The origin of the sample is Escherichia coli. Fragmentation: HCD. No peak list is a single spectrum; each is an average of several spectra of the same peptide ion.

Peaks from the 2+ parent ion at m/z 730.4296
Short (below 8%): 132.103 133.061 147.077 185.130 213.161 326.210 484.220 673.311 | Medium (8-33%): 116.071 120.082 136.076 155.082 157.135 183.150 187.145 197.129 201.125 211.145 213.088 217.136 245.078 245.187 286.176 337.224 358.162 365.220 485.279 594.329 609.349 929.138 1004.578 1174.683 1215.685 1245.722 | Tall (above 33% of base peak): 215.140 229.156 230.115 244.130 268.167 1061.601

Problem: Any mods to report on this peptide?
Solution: No, none.

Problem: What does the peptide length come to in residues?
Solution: Residue count: 13.

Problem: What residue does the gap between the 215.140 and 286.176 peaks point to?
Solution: Observed difference: 71.036. Matching residue: alanine (A). Residue mass: 71.037.

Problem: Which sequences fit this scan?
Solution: LTALGDELRFVLL
ID confidence: 99%
Alternatives: none close

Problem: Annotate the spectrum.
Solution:
- 215.140: b(2)
- 1061.601: y(9)
- 268.167: b(3)-H2O
- 197.129: b(2)-H2O
- 120.082: imm(F)
- 358.162: DEL internal
- 1174.683: y(10)
- 1245.722: y(11)
- 187.145: a(2)
- 286.176: b(3)
- 245.187: y(2)
- 1215.685: b(11)
- 485.279: b(9)^2
- 1004.578: y(8)
- 132.103: y(1)

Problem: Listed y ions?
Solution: y1, y2, y8, y9, y10 and y11.

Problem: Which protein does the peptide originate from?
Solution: Isoleucine--tRNA ligase (ileS, P00956), residues 852 to 864.

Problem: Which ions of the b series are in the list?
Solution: b2, b3, b9 and b11.